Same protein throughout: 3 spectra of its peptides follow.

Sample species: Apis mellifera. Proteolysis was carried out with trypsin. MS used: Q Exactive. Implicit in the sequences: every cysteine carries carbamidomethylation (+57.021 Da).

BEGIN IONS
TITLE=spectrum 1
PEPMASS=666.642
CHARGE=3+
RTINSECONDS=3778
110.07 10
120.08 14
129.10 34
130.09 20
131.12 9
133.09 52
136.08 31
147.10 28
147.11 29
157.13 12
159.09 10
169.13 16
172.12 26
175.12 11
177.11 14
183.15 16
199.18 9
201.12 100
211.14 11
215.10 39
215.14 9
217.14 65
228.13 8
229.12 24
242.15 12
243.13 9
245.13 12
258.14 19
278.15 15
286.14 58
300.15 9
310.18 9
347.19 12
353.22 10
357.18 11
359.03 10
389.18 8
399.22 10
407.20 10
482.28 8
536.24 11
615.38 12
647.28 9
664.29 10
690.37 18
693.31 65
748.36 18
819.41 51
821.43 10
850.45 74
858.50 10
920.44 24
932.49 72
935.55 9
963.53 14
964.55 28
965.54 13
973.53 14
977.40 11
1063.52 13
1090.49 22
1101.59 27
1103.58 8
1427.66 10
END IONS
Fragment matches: y1 +K at 147.11, y2 +M at 278.15, y3 +E at 407.20, y4 +E at 536.24, y5 +Q at 664.29, y11(2+) at 748.36, b2 +ML at 245.13, y1-18 at 129.10, y1-17 at 130.09, y3-18 at 389.18, y5-17 at 647.28, a2 at 217.14, Imm-F at 120.08, Imm-W at 159.09
Rank 1: MLEENRDWFIQEEMK
How sure: very strong

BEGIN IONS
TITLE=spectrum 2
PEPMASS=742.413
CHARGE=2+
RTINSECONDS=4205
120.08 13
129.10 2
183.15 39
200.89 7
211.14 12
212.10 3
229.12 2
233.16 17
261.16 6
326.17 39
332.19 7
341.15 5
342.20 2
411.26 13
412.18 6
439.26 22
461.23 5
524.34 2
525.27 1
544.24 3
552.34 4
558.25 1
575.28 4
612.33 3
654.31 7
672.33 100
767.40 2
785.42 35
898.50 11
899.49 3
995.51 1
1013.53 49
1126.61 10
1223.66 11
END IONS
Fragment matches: y4 at 332.19, y5 +E at 461.23, y6 +N at 575.28, y7 +P at 672.33, y8 +L at 785.42, y9 +I at 898.50, y10 +D at 1013.53, y11 +I at 1126.61, y12(2+) +P at 612.33, b2 +FI at 261.16, b11 at 1223.66, y1-18 at 129.10, y6-17 at 558.25, y8-18 at 767.40, y10-18 at 995.51, a2 at 233.16, int(IP-28) at 183.15, int(IP) at 211.14, int(PN) at 212.10, int(ID) at 229.12, int(PID) at 326.17, int(PNE) at 341.15, int(IDI) at 342.20, int(PNEA) at 412.18, int(IPID) at 439.26, int(PIDIL) at 552.34, Imm-F at 120.08
Rank 1: FIPIDILPNEAGGK
How sure: very strong

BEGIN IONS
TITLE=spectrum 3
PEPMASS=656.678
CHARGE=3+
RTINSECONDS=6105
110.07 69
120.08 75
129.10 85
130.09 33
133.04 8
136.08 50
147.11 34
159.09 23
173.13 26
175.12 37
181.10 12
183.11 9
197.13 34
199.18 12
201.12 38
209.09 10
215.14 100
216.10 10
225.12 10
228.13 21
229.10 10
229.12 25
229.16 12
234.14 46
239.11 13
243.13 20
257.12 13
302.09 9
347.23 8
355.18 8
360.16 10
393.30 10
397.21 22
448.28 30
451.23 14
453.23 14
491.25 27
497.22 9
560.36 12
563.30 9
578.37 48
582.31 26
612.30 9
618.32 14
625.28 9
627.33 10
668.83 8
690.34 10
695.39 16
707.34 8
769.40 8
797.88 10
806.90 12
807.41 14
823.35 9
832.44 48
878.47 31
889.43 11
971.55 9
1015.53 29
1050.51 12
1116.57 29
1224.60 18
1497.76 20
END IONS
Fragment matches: y1 +K at 147.11, y2 +S at 234.14, y3 +L at 347.23, y4 +T at 448.28, y5 +D at 563.30, y8 +TTL at 878.47, y9 +H at 1015.53, y10 +T at 1116.57, y11(2+) +H at 627.33, y13 +ML at 1497.76, y14(2+) +D at 806.90, b2 +EL at 243.13, y1-18 at 129.10, y1-17 at 130.09, y11-18(2+) at 618.32, y14-18(2+) at 797.88, b2-18 at 225.12, b4-18 at 453.23, a2 at 215.14, int(LDM) at 360.16, Imm-H at 110.07
Rank 1: ELLDMLHTHTTLDTLSK
How sure: very strong

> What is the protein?
Uncharacterized protein LOC413056 (LOC413056, A0A7M7MY60).

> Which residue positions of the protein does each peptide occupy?
ELLDMLHTHTTLDTLSK (629-645), FIPIDILPNEAGGK (646-659), MLEENRDWFIQEEMK (673-687).

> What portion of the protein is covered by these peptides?
They cover 46 of 717 residues (6%).